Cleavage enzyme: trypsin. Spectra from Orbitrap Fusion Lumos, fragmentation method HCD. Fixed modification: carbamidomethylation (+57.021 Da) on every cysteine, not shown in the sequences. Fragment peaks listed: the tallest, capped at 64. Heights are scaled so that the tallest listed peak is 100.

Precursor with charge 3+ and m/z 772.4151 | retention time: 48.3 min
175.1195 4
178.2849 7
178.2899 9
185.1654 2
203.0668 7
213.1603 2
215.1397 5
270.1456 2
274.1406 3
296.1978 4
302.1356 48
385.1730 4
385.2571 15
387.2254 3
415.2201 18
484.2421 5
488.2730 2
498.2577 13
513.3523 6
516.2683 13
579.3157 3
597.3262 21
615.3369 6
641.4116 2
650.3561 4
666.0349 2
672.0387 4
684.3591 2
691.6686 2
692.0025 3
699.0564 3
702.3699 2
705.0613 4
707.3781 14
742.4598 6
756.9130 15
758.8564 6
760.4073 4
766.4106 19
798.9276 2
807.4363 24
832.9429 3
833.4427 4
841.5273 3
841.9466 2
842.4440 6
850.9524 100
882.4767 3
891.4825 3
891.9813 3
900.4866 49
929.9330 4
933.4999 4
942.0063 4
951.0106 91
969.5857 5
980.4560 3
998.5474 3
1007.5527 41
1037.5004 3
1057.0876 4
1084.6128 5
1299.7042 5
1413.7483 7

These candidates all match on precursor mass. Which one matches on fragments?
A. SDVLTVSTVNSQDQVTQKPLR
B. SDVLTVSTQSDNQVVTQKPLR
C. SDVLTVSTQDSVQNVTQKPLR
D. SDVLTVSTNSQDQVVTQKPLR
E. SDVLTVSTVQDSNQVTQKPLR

Option A. Matched b and y ions: 25 for A, 19 for B, 19 for C, 19 for D and 22 for E.

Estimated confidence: 99%
Matched peaks: 175.1195 y1 +R | 385.2571 y3 +PL | 513.3523 y4 +K | 641.4116 y5 +Q | 742.4598 y6 +T | 841.5273 y7 +V | 969.5857 y8 +Q | 1084.6128 y9 +D | 1299.7042 y11 +SQ | 650.3561 y11²⁺ | 1413.7483 y12 +N | 707.3781 y12²⁺ | 756.9130 y13²⁺ +V | 807.4363 y14²⁺ +T | 850.9524 y15²⁺ +S | 900.4866 y16²⁺ +V | 951.0106 y17²⁺ +T | 1007.5527 y18²⁺ +L | 672.0387 y18³⁺ | 1057.0876 y19²⁺ +V | 705.0613 y19³⁺ | 203.0668 b2 +SD | 302.1356 b3 +V | 415.2201 b4 +L | 516.2683 b5 +T | 615.3369 b6 +V | 702.3699 b7 +S | 798.9276 y14-NH3²⁺ | 841.9466 y15-H2O²⁺ | 842.4440 y15-NH3²⁺ | 891.4825 y16-H2O²⁺ | 891.9813 y16-NH3²⁺ | 942.0063 y17-H2O²⁺ | 998.5474 y18-H2O²⁺ | 498.2577 b5-H2O | 597.3262 b6-H2O | 684.3591 b7-H2O | 274.1406 a3 | 387.2254 a4 | 488.2730 a5 | 766.4106 parent-H2O³⁺ | 185.1654 VL-CO internal | 213.1603 VL internal | 215.1397 LT internal